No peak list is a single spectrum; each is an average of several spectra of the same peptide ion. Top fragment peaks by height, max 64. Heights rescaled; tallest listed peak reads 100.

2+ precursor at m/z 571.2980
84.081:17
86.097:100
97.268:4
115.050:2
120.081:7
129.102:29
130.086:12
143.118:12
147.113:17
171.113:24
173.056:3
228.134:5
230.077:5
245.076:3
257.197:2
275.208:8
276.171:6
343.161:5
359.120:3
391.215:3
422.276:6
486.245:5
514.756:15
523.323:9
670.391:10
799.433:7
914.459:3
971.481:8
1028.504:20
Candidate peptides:
1) LGGDEFTFKK, 0.99
PTMs: none; Calculated monoisotopic mass: 1140.5815 Da; Residues whose order the peaks leave open: none
Fragment ions: 147.113: y1, 275.208: y2, 422.276: y3, 523.323: y4, 670.391: y5, 799.433: y6, 914.459: y7, 971.481: y8, 486.245: y8^2+, 1028.504: y9, 514.756: y9^2+, 171.113: b2, 228.134: b3, 343.161: b4, 129.102: y1-18, 130.086: y1-17, 257.197: y2-18, 391.215: y6-18^2+, 143.118: a2, 115.050: internal GG, 173.056: internal GD, 230.077: internal GGD, 245.076: internal DE, 276.171: internal FK, 359.120: internal GGDE, 84.081: Imm-K-17, 86.097: Imm-L/I, 120.081: Imm-F

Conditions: Organism: Escherichia coli. Peptide fragmentation: HCD.